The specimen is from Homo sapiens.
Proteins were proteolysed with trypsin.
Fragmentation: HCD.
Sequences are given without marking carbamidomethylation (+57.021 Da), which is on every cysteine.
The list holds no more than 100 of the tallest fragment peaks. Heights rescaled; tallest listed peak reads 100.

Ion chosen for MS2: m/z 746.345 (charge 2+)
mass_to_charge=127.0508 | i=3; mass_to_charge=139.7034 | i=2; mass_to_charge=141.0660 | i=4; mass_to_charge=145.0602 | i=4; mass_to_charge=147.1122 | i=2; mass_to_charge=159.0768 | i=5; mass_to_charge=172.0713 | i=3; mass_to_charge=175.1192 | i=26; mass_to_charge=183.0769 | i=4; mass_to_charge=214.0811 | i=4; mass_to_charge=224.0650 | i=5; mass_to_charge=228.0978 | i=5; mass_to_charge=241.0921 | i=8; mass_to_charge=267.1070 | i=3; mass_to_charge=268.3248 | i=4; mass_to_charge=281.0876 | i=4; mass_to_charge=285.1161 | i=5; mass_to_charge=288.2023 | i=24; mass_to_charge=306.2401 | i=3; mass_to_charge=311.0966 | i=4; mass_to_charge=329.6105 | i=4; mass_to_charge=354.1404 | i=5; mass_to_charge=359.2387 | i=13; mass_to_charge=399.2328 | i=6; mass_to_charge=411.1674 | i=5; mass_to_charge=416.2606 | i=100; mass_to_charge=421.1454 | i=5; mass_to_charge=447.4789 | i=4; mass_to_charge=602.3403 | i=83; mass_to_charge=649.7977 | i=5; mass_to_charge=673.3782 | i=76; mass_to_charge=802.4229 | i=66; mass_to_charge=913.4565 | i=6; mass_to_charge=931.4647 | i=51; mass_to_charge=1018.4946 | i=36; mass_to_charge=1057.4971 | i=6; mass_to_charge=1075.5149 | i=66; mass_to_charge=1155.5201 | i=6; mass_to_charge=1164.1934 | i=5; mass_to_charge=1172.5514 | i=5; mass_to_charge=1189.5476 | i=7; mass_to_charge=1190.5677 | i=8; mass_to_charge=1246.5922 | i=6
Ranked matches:
  ASSGNGSEEAWGALR [0.99]
Elemental formula: C61H94N20O24 | Precursor neutral mass: 1490.675 Da | Order not shown by the fragments: A1-S2
What each peak is: 416.26 [y4], 602.34 [y5], 673.38 [y6], 802.42 [y7], 1075.51 [y10], 931.46 [y8], 1018.49 [y9], 175.12 [y1], 288.20 [y2], 359.24 [y3], 1189.55 [y11], 1246.59 [y12], 399.23 [y4-NH3], 1057.50 [y10-H2O], 913.46 [y8-H2O], 285.12 [b4-H2O], 228.10 [b3-H2O], 159.08 [b2], 141.07 [b2-H2O], 145.06 [internal SG], 172.07 [internal GN], 127.05 [internal SG-H2O]